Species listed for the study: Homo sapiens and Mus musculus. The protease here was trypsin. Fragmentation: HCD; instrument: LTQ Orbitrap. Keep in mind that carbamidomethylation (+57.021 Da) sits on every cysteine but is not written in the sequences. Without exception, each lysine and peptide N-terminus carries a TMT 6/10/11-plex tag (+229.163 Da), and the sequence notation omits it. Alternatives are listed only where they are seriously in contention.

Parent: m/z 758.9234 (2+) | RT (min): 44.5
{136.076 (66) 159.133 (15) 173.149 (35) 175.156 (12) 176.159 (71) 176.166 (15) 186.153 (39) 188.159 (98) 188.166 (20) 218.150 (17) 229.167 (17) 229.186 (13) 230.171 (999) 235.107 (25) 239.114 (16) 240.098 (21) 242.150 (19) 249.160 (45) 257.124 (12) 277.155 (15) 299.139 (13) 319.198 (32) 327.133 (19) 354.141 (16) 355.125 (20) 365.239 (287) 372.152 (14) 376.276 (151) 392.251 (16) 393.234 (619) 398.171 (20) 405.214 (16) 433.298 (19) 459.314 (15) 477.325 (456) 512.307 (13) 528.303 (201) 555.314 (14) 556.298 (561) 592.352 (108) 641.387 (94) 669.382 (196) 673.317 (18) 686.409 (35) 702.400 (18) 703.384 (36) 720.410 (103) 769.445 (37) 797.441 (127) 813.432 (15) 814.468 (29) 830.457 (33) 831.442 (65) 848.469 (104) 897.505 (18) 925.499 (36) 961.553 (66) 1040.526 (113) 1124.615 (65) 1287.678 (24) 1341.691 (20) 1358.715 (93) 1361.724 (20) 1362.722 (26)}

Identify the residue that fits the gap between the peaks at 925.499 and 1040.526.
The residue mass of aspartate (D) is 115.027, which matches the gap of 115.027.

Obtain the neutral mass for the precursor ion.
First m/z − 1.00728, then × 2: 1515.832 Da.

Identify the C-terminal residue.
K, lysine.

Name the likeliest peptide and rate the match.
YYIQQDTK
Conf.: 0.99

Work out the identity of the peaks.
{"230.171": "intact tag", "393.234": "b1", "556.298": "b2", "477.325": "y2", "365.239": "a1", "528.303": "a2", "669.382": "b3", "376.276": "y1", "797.441": "b4", "1040.526": "b6", "592.352": "y3", "848.469": "y5", "720.410": "y4", "641.387": "a3", "961.553": "y6", "136.076": "Imm-Y", "831.442": "y5-NH3", "1124.615": "y7", "249.160": "int. YI-CO", "769.445": "a4", "703.384": "y4-NH3", "925.499": "b5", "830.457": "y5-H2O", "242.150": "int. IQ", "897.505": "a5", "702.400": "y4-H2O", "405.214": "int. YIQ", "277.155": "int. YI", "459.314": "y2-H2O", "372.152": "int. QQD", "257.124": "int. QQ"}